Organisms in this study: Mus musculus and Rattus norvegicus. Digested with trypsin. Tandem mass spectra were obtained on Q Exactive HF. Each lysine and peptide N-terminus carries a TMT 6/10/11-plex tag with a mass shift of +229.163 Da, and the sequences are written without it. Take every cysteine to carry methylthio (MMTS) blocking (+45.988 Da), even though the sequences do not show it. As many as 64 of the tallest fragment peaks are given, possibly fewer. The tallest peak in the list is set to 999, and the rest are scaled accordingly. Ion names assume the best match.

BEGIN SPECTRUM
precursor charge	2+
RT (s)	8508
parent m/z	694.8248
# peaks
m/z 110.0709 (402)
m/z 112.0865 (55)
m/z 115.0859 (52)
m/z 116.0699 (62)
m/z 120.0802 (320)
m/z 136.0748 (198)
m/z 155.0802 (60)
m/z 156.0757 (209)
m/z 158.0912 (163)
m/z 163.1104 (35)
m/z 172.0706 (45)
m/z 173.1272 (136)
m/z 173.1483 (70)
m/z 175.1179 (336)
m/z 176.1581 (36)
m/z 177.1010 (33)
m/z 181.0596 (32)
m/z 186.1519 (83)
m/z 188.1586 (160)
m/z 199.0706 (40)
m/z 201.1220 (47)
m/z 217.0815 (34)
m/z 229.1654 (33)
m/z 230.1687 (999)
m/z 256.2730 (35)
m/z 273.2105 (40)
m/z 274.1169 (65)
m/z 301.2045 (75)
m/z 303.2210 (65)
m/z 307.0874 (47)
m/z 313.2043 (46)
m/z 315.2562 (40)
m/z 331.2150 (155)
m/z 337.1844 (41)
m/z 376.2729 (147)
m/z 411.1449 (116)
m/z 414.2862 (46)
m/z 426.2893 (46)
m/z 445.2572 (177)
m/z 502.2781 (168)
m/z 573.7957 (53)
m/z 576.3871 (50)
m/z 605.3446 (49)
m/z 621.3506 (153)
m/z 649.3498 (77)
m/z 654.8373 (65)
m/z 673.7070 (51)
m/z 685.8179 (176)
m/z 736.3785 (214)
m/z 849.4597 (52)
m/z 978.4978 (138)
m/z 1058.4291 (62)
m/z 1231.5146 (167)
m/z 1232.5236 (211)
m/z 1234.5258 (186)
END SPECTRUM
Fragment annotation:
175.1179,y1+
411.1449,y3+
1058.4291,y9+
331.2150,b1+
445.2572,b2+
502.2781,b3+
649.3498,b4+
736.3785,b5+
849.4597,b6+
978.4978,b7+
158.0912,y1-NH3+
307.0874,y2-NH3+
303.2210,a1+
621.3506,a4+
685.8179,parent-H2O++
112.0865,imm. R-NH3
120.0802,imm. F
230.1687,tag ion
Top hit: TNGFSLESCR
Match confidence: 0.99
Not ruled out: none close
Mods: only the fixed ones; Formula: C54[13C]4H94N15[15N]O19S2; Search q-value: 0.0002; Observed mass: 1387.635 Da; Residues the ladder does not order: S8-C9